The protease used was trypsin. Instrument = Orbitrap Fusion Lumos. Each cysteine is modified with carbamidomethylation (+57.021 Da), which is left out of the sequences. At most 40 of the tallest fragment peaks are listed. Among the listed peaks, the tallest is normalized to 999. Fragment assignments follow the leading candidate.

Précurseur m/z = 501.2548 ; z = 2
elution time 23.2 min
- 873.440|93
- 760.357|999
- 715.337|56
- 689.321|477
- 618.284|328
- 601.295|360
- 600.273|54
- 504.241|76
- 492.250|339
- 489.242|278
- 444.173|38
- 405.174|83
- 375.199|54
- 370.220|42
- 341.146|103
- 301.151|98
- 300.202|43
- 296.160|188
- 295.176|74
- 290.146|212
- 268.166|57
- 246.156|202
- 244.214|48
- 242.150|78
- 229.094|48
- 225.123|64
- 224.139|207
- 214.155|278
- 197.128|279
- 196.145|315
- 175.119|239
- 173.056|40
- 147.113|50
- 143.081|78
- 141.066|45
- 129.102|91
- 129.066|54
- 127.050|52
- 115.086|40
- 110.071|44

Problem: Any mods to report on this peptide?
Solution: The answer is no.

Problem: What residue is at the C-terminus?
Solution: Arginine, written R.

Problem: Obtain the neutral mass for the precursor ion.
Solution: 1000.495 Da, where the mass equals 2 times (m/z − 1.00728).

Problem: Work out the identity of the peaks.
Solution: 115.086 [int. AA-CO], 143.081 [int. AA], 175.119 [y1], 214.155 [a2], 224.139 [b2-H2O], 225.123 [b2-NH3], 242.150 [b2], 246.156 [y2], 295.176 [b3-H2O], 296.160 [b3-NH3], 375.199 [y3], 444.173 [int. AENE], 489.242 [y4], 492.250 [p-H2O^2], 600.273 [y5-H2O], 618.284 [y5], 689.321 [y6], 760.357 [y7], 873.440 [y8]

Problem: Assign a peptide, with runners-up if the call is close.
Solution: QLAAENEAR
Estimated probability: 99%
Other candidates: n/a

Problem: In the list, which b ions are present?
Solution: b2.

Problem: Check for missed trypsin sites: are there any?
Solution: Missed cleavages: none.